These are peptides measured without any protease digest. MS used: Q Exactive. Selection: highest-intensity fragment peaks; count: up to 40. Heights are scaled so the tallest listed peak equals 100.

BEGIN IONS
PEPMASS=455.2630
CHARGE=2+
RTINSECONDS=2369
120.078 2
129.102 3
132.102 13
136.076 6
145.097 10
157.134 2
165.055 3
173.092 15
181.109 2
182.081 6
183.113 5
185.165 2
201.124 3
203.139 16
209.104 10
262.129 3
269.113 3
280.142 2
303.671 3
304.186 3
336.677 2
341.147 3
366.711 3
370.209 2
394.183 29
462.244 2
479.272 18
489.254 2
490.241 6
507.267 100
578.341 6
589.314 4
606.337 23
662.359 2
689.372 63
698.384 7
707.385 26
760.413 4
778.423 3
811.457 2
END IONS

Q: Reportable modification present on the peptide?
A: No, there is none to report.

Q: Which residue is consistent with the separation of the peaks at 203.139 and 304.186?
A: A gap of 101.047 fits threonine (T), residue mass 101.048.

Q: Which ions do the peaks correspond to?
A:
* 132.102 = y1
* 203.139 = y2
* 304.186 = y3
* 209.104 = b2
* 280.142 = b3
* 394.183 = b4
* 507.267 = b5
* 606.337 = b6
* 303.671 = b6++
* 707.385 = b7
* 778.423 = b8
* 262.129 = b3-H2O
* 489.254 = b5-H2O
* 490.241 = b5-NH3
* 589.314 = b6-NH3
* 689.372 = b7-H2O
* 760.413 = b8-H2O
* 181.109 = a2
* 479.272 = a5
* 578.341 = a6
* 145.097 = int(TA-CO)
* 173.092 = int(TA)
* 183.113 = int(VT-H2O)
* 201.124 = int(VT)
* 370.209 = int(AANI)

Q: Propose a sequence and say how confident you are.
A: HAANIVTAI (near certain)

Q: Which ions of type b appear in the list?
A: b2, b3, b4, b5, b6, b7 and b8.